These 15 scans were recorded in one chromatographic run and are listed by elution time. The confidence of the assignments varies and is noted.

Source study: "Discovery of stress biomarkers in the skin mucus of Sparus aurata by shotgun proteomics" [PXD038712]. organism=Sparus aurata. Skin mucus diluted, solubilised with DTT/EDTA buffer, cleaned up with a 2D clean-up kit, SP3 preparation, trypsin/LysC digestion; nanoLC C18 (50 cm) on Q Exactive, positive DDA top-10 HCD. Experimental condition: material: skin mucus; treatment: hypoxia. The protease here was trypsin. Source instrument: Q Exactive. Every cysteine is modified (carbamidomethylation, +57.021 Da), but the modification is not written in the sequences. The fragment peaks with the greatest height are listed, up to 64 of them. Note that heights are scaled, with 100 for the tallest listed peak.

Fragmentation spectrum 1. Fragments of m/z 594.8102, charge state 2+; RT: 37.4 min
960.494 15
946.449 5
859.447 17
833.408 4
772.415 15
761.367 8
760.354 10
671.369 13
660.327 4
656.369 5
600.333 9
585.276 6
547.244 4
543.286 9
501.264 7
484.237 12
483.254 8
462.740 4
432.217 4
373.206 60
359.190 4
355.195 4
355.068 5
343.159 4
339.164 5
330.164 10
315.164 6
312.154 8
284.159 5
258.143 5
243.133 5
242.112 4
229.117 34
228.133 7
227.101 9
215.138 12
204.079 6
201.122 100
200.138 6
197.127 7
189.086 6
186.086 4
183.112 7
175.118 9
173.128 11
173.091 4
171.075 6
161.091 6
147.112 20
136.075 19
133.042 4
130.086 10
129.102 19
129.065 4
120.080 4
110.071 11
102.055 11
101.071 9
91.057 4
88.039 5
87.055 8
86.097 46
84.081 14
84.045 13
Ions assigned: none
Sequences that fit: none found
Measured neutral mass: 1187.606 Da

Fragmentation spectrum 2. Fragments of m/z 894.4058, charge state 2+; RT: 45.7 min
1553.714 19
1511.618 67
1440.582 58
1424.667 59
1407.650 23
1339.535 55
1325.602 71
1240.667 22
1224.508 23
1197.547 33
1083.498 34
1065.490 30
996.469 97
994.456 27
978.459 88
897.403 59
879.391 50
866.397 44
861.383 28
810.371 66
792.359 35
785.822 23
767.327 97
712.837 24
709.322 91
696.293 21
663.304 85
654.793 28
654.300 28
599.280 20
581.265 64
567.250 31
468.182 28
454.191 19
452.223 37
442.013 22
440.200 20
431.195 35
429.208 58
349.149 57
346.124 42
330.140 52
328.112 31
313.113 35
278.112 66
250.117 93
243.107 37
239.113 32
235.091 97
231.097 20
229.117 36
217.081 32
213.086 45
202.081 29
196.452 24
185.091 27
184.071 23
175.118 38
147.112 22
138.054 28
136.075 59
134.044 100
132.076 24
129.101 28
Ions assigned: none
Sequences that fit: none found
Measured neutral mass: 1786.797 Da
A peptide near this m/z would explain some peaks: NYATDDDQVAEDNYR, 2+, precursor 894.87. Ions: y1 at 175.12 | b2 at 278.11 | b3 at 349.15 | y3 at 452.22 | y4 at 567.25 | y5 at 696.29 | y6 at 767.33 | y7 at 866.40 | y8 at 994.46 | y10 at 1224.51 | y11 at 1339.54 | y12 at 1440.58 | y13 at 1511.62

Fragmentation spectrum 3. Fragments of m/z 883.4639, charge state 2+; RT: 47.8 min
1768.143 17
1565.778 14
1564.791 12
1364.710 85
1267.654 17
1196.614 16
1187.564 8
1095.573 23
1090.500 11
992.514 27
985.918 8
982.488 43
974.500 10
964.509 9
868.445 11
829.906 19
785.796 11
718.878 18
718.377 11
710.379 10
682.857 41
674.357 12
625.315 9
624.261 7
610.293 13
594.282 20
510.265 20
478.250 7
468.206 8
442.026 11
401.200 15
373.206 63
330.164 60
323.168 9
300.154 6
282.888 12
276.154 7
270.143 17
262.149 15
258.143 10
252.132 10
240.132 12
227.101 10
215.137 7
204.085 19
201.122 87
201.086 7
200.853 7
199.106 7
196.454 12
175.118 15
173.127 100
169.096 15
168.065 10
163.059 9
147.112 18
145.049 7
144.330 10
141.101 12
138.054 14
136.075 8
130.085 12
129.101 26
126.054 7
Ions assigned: none
Sequences that fit: no peptide assigned
Measured neutral mass: 1764.913 Da

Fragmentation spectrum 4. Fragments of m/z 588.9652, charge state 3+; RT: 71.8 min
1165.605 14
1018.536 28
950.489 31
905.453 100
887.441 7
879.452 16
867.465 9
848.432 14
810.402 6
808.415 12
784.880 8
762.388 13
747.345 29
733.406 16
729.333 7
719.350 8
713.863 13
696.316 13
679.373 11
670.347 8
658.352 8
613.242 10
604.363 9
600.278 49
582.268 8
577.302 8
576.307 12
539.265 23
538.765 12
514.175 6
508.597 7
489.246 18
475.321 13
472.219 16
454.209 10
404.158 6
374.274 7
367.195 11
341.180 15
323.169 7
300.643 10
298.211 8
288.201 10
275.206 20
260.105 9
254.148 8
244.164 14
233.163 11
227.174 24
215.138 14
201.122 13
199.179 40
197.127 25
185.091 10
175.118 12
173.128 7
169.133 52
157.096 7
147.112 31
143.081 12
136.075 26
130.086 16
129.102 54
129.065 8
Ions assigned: none
Sequences that fit: unassigned
Measured neutral mass: 1763.874 Da

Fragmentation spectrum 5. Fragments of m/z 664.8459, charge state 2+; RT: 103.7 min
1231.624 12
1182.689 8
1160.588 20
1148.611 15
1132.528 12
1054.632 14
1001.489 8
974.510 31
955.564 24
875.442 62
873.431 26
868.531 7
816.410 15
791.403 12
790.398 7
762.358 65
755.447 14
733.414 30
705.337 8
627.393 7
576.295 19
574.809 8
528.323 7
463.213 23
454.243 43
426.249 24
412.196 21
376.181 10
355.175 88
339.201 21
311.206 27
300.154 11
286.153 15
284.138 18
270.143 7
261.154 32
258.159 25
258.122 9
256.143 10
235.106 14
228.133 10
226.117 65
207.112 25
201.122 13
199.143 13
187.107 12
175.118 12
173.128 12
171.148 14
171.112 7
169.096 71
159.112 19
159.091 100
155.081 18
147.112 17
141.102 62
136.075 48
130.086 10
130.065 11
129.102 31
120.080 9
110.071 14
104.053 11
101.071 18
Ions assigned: none
Sequences that fit: unknown
Measured neutral mass: 1327.677 Da

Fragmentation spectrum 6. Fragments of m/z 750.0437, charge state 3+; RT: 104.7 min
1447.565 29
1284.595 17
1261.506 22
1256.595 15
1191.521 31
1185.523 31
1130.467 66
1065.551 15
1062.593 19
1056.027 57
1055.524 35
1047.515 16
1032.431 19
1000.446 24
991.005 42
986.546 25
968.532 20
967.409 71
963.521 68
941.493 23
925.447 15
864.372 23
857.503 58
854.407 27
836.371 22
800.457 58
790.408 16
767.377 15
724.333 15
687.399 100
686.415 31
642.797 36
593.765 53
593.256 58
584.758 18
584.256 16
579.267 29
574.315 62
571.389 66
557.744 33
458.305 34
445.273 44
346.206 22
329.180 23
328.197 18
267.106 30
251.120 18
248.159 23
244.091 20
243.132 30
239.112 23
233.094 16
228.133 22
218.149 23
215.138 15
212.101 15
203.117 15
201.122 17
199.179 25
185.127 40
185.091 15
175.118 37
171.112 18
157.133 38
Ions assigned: none
Sequences that fit: unknown
Measured neutral mass: 2247.109 Da
A peptide near this m/z would explain some peaks: GATELNHEDYMEGILEVQAK, 3+, precursor 749.69. Ions: y2 at 218.15 | y3 at 346.21 | y4 at 445.27 | y5 at 574.32 | y6 at 687.40 | b9 at 967.41 | y9 at 986.55

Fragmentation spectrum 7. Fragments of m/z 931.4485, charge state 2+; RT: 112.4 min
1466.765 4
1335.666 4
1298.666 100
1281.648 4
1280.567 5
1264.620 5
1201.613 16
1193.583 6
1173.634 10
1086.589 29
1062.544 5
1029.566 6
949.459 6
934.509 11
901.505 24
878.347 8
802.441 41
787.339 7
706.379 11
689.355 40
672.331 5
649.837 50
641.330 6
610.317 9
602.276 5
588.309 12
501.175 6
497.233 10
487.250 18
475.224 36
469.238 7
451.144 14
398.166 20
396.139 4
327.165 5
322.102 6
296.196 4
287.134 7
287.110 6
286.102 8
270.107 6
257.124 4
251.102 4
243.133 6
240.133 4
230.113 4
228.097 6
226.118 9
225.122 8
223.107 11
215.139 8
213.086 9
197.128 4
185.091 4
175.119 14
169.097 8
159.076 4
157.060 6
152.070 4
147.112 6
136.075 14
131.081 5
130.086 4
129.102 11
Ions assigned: none
Sequences that fit: not identified
Measured neutral mass: 1860.882 Da

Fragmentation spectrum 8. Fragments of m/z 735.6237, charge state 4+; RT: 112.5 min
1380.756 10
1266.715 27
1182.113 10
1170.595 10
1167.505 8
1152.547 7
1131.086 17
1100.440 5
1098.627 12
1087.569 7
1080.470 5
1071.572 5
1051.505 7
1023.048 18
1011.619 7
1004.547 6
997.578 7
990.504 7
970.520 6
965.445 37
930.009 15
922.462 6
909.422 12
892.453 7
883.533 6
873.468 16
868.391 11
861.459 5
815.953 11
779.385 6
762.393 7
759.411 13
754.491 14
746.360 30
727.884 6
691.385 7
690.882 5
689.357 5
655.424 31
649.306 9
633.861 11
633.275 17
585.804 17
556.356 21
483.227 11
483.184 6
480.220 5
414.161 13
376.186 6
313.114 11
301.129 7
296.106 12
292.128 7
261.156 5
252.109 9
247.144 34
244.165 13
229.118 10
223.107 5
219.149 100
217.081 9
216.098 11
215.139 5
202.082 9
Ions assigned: none
Sequences that fit: unidentified
Measured neutral mass: 2938.466 Da

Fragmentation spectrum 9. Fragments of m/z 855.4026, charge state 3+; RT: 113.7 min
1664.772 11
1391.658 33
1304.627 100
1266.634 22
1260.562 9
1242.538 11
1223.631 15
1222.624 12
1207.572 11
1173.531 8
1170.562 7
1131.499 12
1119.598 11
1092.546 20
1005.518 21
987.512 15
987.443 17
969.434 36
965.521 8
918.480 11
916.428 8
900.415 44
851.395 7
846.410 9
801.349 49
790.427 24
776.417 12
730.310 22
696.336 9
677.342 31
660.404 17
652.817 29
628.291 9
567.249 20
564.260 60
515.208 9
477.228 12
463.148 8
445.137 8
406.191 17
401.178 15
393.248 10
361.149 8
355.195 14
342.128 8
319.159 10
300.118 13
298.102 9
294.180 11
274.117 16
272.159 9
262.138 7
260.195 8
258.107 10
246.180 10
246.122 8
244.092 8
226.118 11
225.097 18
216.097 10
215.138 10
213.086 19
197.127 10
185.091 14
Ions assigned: y2 +DK at 262.14 | y3 +G at 319.16 | y4 +S at 406.19 | y5 +A at 477.23 | y6 +S at 564.26 | y7 +I at 677.34 | y8 +L at 790.43 | y9 +Q at 918.48 | y10 +S at 1005.52 | y11 +S at 1092.55 | y12 +D at 1207.57 | y13 +P at 1304.63 | y13++ at 652.82 | y14 +S at 1391.66 | y14++ at 696.34 | y16 +SW at 1664.77 | b2 +SH at 225.10 | y6-NH3++ at 274.12 | y10-H2O at 987.51 | b10-NH3 at 969.43 | b12-NH3 at 1242.54 | internal-SP at 185.09 | internal-PD at 213.09 | internal-SQ at 216.10 | internal-ISA at 272.16 | internal-SPD at 300.12 | internal-SWS at 361.15 | internal-PDSSQ at 515.21 | internal-PDSSQL at 628.29
Sequences that fit: {"SHNGGIYAVSWSPDSSQLISASGDK selected as M+1": "90%"}
Mods: none
Elemental formula: C110H167N31O40
Measured neutral mass: 2563.186 Da (M+1 peak)

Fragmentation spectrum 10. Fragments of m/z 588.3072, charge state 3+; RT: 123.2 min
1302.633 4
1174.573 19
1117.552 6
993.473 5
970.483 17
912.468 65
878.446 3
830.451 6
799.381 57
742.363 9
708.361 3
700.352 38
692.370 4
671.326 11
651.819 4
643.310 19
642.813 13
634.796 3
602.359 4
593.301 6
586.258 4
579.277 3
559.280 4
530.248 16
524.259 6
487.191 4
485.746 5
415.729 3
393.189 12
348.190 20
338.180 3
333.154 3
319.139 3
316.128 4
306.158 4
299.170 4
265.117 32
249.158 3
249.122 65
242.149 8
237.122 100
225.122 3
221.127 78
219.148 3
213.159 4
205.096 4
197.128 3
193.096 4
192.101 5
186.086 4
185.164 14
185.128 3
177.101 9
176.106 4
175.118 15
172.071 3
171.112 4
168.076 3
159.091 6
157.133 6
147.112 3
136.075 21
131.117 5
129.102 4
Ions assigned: none
Sequences that fit: none found
Measured neutral mass: 1761.900 Da

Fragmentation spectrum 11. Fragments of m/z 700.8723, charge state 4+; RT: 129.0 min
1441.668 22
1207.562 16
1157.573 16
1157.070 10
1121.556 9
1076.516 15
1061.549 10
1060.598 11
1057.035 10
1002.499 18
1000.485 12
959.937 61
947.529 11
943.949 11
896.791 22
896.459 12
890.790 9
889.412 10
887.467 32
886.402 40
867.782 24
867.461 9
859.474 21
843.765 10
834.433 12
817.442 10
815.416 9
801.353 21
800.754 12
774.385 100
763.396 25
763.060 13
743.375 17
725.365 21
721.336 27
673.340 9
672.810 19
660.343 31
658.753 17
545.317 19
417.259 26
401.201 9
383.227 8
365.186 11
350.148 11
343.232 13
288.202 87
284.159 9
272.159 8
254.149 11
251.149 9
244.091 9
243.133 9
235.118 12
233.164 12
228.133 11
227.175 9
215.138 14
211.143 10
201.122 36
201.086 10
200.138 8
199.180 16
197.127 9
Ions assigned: none
Sequences that fit: no confident match
Measured neutral mass: 2799.460 Da

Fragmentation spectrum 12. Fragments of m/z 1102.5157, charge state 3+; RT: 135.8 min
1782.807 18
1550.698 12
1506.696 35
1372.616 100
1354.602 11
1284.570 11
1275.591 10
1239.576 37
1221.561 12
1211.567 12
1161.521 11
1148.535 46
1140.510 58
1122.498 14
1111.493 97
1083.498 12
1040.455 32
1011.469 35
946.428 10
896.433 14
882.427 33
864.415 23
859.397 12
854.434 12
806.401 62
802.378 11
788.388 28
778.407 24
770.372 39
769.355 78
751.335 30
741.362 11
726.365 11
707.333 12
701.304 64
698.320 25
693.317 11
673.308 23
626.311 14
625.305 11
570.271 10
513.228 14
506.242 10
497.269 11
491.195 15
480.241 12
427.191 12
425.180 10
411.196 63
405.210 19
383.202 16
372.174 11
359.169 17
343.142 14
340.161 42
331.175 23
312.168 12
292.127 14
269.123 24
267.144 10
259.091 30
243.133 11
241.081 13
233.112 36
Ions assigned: none
Sequences that fit: no reliable match
Measured neutral mass: 3304.525 Da

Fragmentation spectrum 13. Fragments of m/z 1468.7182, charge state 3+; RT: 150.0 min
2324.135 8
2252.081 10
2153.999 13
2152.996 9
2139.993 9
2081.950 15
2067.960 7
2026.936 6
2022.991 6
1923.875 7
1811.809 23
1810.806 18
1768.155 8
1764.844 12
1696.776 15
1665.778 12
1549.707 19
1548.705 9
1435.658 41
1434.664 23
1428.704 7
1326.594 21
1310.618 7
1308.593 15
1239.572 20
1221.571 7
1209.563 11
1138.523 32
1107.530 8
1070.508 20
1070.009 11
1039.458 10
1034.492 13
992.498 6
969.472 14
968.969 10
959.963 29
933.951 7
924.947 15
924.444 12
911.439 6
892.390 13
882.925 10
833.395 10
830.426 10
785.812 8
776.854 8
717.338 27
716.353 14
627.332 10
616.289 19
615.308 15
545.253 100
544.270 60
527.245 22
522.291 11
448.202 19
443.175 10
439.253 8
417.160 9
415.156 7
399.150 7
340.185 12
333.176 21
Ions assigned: none
Sequences that fit: unknown
Measured neutral mass: 4403.133 Da

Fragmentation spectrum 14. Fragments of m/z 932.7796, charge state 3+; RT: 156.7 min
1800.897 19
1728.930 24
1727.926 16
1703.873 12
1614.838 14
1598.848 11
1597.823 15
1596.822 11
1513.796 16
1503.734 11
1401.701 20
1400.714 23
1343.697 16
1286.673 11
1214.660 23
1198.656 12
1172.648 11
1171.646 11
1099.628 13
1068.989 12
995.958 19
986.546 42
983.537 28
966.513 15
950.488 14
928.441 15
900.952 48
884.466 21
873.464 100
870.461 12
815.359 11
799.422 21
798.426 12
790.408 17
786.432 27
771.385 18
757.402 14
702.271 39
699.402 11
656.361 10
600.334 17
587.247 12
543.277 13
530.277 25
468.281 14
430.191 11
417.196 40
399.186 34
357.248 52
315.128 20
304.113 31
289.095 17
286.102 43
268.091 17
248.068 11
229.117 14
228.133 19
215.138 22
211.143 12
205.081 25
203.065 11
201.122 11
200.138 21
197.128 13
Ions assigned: none
Sequences that fit: no peptide assigned
Measured neutral mass: 2795.317 Da

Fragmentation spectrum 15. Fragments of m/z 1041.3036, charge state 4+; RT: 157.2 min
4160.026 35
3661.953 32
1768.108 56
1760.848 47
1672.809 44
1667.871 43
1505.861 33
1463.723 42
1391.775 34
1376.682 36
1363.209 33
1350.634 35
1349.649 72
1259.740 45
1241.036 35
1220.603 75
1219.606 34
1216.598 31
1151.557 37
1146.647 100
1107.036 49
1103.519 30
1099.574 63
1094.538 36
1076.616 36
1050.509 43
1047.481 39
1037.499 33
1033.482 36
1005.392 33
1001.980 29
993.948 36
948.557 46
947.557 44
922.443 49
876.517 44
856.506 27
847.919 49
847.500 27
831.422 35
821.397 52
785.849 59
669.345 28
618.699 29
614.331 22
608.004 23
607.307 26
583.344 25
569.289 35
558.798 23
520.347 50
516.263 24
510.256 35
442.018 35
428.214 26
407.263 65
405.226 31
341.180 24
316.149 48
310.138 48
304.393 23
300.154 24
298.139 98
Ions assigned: none
Sequences that fit: none found
Measured neutral mass: 4161.185 Da